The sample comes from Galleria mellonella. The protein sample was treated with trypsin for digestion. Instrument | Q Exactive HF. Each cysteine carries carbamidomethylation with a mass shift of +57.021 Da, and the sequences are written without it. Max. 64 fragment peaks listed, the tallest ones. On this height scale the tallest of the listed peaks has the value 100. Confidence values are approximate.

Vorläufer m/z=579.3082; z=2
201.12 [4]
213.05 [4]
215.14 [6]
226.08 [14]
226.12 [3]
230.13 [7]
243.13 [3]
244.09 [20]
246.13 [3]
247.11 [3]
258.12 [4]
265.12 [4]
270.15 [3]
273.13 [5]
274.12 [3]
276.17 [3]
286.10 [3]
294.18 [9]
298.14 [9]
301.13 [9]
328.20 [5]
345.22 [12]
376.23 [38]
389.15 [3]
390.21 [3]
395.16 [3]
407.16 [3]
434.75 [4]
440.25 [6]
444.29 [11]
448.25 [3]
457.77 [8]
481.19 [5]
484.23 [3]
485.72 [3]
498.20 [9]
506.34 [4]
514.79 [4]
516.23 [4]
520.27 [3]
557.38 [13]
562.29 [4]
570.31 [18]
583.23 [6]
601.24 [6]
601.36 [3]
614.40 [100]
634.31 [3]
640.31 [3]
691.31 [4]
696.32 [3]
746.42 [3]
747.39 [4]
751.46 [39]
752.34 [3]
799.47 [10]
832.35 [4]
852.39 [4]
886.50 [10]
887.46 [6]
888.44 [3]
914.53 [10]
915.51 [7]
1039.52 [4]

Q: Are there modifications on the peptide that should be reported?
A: No, none to report.

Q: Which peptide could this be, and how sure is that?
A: ENYHGLVGIR
ID confidence: firm, 99%

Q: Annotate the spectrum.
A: 345.22 -> y3 | 444.29 -> y4 | 557.38 -> y5 | 614.40 -> y6 | 751.46 -> y7 | 376.23 -> y7^2+ | 914.53 -> y8 | 457.77 -> y8^2+ | 514.79 -> y9^2+ | 244.09 -> b2 | 407.16 -> b3 | 601.24 -> b5 | 328.20 -> y3-NH3 | 226.08 -> b2-H2O | 389.15 -> b3-H2O | 583.23 -> b5-H2O | 696.32 -> b6-H2O | 570.31 -> precursor-H2O^2+ | 273.13 -> internal YH-CO | 301.13 -> internal YH

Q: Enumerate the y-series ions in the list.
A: y3, y4, y5, y6, y7, y8 and y9.

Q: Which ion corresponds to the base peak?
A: The ion y6 accounts for m/z 614.40: the last 6 residues (GLVGIR), charge 1+.

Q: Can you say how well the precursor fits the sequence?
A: Compared with the calculated m/z (579.3067), the error amounts to +2.5 ppm.